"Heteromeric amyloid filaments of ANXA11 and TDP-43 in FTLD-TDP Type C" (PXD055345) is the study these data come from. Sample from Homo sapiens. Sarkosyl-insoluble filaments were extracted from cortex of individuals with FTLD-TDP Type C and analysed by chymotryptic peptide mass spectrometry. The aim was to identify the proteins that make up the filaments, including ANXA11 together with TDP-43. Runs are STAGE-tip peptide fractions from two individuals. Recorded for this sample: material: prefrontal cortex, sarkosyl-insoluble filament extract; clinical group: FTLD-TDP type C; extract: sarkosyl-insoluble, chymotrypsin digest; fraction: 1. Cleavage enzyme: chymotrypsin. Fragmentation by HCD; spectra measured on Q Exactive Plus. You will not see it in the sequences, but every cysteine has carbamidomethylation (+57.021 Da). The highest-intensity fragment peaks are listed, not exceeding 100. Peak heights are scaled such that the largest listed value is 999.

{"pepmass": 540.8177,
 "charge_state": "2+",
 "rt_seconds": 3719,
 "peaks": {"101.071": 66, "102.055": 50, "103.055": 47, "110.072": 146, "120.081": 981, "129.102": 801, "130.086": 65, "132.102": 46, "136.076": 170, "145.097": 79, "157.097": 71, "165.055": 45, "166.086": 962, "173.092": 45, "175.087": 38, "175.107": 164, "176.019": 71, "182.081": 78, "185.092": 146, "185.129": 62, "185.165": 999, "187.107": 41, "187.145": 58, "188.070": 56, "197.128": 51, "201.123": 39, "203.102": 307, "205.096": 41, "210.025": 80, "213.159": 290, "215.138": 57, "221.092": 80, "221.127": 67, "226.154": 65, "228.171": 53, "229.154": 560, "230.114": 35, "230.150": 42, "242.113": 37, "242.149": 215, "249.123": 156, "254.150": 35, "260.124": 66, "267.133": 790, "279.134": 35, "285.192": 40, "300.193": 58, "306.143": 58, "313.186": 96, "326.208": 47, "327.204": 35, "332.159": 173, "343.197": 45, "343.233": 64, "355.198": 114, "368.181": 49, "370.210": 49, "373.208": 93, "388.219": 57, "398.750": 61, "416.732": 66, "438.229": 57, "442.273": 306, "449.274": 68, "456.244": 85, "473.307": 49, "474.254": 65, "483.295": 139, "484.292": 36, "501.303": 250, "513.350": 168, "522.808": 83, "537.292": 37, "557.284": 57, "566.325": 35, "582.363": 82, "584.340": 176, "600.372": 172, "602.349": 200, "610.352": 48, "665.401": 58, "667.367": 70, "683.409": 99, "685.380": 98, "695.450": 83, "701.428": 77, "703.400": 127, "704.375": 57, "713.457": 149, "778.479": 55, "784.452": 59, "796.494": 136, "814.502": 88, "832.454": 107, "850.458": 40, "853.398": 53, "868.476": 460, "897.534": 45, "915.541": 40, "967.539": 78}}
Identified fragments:
* 120.08 = imm(F)
* 166.09 = y1
* 175.11 = TT-CO internal
* 185.09 = TT-H2O internal
* 185.17 = a2
* 187.15 = TI-CO internal
* 197.13 = TI-H2O internal
* 203.10 = TT internal
* 213.16 = b2
* 215.14 = TI internal
* 228.17 = VK internal
* 230.15 = KT internal
* 242.11 = TGT-H2O internal
* 249.12 = y2-H2O
* 260.12 = TGT internal
* 267.13 = y2
* 368.18 = y3
* 373.21 = TGTI internal
* 388.22 = KTGT internal
* 398.75 = b8-H2O++
* 449.27 = b9-H2O++
* 582.36 = b6-H2O
* 600.37 = b6
* 695.45 = b7-H2O
* 713.46 = b7
* 796.49 = b8-H2O
* 814.50 = b8
* 850.46 = y8-H2O
* 868.48 = y8
* 897.53 = b9-H2O
* 915.54 = b9
* 967.54 = y9
Sequences that fit:
1. LVKTGTITTF: high
Protein's organism: Homo sapiens | Neutral mass: 1079.621 Da | Order taken from the database: K3-T6